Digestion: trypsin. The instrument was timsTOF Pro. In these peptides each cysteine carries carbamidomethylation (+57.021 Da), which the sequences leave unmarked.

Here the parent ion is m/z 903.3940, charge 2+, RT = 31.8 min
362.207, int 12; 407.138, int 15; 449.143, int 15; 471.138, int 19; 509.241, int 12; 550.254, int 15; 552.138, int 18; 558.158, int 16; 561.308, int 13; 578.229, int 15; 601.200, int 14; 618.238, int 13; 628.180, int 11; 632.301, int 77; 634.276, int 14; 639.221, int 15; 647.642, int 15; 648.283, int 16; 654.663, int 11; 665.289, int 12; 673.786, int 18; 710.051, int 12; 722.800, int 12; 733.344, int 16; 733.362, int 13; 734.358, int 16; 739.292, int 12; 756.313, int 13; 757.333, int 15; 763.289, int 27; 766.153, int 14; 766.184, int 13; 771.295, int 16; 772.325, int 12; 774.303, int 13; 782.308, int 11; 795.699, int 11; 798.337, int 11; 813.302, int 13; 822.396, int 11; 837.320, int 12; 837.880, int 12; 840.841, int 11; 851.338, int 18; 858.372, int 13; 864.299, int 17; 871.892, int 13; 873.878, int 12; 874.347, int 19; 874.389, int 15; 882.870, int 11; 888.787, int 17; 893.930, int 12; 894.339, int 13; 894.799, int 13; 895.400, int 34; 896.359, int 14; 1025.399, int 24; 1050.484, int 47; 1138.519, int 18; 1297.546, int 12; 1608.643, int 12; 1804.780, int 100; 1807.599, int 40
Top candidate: VVYM(ox)CSPGYTPSEGSR (fairly high, 90%)
PTMs: oxidation on M4
Chemical formula: C76H116N20O27S2
Calculated monoisotopic mass: 1804.7760 Da
Precursor mass error: -1.4 ppm
Bonds covered: 5 of 15
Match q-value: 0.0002
Source protein: Complement receptor type 1-like (LOC113065832, A0A6P6M9C4)
Location: 54-69
Measured neutral mass: 1804.773 Da
Fragment assignments:
362.207, int 12 "b3"; 407.138, int 15 "unknown"; 449.143, int 15 "unknown"; 471.138, int 19 "unknown"; 509.241, int 12 "b4"; 550.254, int 15 "unknown"; 552.138, int 18 "unknown"; 558.158, int 16 "unknown"; 561.308, int 13 "unknown"; 578.229, int 15 "unknown"; 601.200, int 14 "unknown"; 618.238, int 13 "unknown"; 628.180, int 11 "unknown"; 632.301, int 77 "y6"; 634.276, int 14 "unknown"; 639.221, int 15 "unknown"; 647.642, int 15 "unknown"; 648.283, int 16 "unknown"; 654.663, int 11 "unknown"; 665.289, int 12 "unknown"; 673.786, int 18 "unknown"; 710.051, int 12 "unknown"; 722.800, int 12 "y13²⁺"; 733.344, int 16 "y7"; 733.362, int 13 "unknown"; 734.358, int 16 "unknown"; 739.292, int 12 "unknown"; 756.313, int 13 "b6"; 757.333, int 15 "unknown"; 763.289, int 27 "unknown"; 766.153, int 14 "unknown"; 766.184, int 13 "unknown"; 771.295, int 16 "unknown"; 772.325, int 12 "unknown"; 774.303, int 13 "unknown"; 782.308, int 11 "unknown"; 795.699, int 11 "unknown"; 798.337, int 11 "unknown"; 813.302, int 13 "unknown"; 822.396, int 11 "unknown"; 837.320, int 12 "unknown"; 837.880, int 12 "unknown"; 840.841, int 11 "unknown"; 851.338, int 18 "unknown"; 858.372, int 13 "unknown"; 864.299, int 17 "unknown"; 871.892, int 13 "unknown"; 873.878, int 12 "unknown"; 874.347, int 19 "unknown"; 874.389, int 15 "unknown"; 882.870, int 11 "unknown"; 888.787, int 17 "unknown"; 893.930, int 12 "unknown"; 894.339, int 13 "unknown"; 894.799, int 13 "unknown"; 895.400, int 34 "unknown"; 896.359, int 14 "unknown"; 1025.399, int 24 "unknown"; 1050.484, int 47 "y10"; 1138.519, int 18 "unknown"; 1297.546, int 12 "y12"; 1608.643, int 12 "unknown"; 1804.780, int 100 "unknown"; 1807.599, int 40 "unknown"